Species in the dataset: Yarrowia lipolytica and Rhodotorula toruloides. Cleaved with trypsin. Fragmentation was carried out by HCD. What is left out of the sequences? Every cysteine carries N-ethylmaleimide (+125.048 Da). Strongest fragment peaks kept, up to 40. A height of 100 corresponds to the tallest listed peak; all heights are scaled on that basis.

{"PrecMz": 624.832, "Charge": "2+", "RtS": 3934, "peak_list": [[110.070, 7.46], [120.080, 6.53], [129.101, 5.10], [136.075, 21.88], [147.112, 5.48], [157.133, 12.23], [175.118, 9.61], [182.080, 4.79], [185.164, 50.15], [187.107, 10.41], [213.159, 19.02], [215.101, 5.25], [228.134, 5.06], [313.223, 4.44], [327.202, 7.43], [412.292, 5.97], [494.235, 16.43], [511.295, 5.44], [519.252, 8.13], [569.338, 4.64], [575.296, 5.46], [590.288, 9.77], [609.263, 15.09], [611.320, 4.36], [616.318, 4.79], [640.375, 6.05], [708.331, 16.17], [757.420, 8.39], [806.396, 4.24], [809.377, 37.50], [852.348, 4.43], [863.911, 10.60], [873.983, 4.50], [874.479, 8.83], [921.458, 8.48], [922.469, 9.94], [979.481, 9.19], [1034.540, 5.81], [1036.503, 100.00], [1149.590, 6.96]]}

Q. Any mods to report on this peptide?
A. Negative.

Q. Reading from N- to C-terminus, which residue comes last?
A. Arginine, i.e. R.

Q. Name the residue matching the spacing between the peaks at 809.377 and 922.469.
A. Peak-to-peak difference 113.092; matches leucine or isoleucine (L/I), residue mass 113.084.

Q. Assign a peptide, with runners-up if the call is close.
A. VLGGLTVDFGDR
Conf.: 0.99
Lower-ranked matches: -

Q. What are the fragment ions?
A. 120.080 -> imm. F; 175.118 -> y1; 185.164 -> a2; 187.107 -> int. VD-CO; 213.159 -> b2; 215.101 -> int. VD; 228.134 -> int. LGG; 327.202 -> b4; 494.235 -> y4; 575.296 -> y11²⁺; 609.263 -> y5; 616.318 -> parent-NH3²⁺; 708.331 -> y6; 809.377 -> y7; 922.469 -> y8; 979.481 -> y9; 1036.503 -> y10; 1149.590 -> y11

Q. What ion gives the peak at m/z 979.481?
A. What appears at m/z 979.481 is y9, namely the last 9 residues (GLTVDFGDR), charge 1+.

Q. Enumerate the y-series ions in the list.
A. y1, y4, y5, y6, y7, y8, y9, y10 and y11.

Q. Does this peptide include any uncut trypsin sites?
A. There are none.

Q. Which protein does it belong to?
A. ATP synthase subunit 5, mitochondrial (Rt10032_c04g1797, A0A511KBM6, Rhodotorula toruloides), residues 180 to 191 (shared; other genes: 2).